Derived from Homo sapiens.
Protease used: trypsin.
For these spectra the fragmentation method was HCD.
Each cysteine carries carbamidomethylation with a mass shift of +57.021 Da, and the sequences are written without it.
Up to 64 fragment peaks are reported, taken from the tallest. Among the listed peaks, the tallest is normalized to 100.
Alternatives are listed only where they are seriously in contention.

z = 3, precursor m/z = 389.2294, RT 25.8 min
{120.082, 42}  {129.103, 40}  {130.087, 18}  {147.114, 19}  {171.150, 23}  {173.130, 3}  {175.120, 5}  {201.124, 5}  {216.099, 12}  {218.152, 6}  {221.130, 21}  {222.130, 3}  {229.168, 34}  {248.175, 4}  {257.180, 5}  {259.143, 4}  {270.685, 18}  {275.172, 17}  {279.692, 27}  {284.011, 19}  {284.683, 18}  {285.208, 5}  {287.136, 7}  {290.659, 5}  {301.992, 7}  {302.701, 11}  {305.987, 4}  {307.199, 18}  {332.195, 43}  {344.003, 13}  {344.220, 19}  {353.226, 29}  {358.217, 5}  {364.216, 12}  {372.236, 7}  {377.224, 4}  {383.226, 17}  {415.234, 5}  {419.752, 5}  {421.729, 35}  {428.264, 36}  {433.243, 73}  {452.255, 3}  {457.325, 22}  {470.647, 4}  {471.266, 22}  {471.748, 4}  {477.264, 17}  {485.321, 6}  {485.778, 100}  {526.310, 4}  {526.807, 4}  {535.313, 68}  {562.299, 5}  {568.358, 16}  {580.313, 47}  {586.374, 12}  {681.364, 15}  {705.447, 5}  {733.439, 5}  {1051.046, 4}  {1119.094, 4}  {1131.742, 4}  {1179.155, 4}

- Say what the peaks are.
  m/z 120.082: Imm-F
m/z 129.103: y1-H2O
m/z 130.087: y1-NH3
m/z 147.114: y1
m/z 201.124: y2-NH3
m/z 216.099: int(TGG)
m/z 218.152: y2
m/z 275.172: y3
m/z 284.683: b5-H2O++
m/z 285.208: b2
m/z 287.136: int(TGGA)
m/z 290.659: y6++
m/z 332.195: y4
m/z 358.217: b6-H2O++
m/z 372.236: b3
m/z 383.226: precursor-H2O+++
m/z 415.234: y5-H2O
m/z 433.243: y5
m/z 457.325: a4
m/z 485.321: b4
m/z 562.299: y6-H2O
m/z 568.358: b5-H2O
m/z 580.313: y6
m/z 586.374: b5
m/z 681.364: y7
m/z 705.447: a6
m/z 733.439: b6

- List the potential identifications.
  RKSLTFTGGAK
Reliability: 0.99
Not ruled out: nothing close